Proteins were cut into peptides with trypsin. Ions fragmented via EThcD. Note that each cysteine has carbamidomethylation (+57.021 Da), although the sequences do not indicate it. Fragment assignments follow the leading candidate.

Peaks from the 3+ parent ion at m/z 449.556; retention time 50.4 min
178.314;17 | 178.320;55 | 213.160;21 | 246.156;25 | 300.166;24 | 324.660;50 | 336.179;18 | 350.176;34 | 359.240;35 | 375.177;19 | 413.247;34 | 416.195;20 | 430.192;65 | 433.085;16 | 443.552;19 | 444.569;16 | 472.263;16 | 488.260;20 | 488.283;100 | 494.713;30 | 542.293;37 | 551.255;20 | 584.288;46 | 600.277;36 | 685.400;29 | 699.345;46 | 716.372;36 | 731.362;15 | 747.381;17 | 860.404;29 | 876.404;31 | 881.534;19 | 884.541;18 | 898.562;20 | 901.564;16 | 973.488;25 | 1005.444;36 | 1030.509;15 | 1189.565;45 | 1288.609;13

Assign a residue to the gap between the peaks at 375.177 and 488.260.
They sit 113.083 apart, and that matches leucine or isoleucine (L/I) (residue mass 113.084).

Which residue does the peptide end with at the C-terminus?
R, arginine.

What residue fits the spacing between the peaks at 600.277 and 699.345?
The step is 99.068; valine (V) has residue mass 99.068 and matches it.

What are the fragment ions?
y2 +AR 246.156, y3 +L 359.240, y4 +E 488.283, y5^2+ +C 324.660, y6 +V 747.381, z4 472.263, z6 +VC 731.362, z7 +E 860.404, z8 +I 973.488, z9 +G 1030.509, z10^2+ +H 584.288, b5 600.277, b6 +V 699.345, b6^2+ 350.176, b7^2+ +C 430.192, b8^2+ +E 494.713, b9^2+ +L 551.255, c3 +YHG 375.177, c4 +I 488.260, c6 +EV 716.372, c7 +C 876.404, c8 +E 1005.444, c10 +LA 1189.565, prec-H2O^3+ 443.552

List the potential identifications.
* YHGIEVCELAR (prob. 0.99)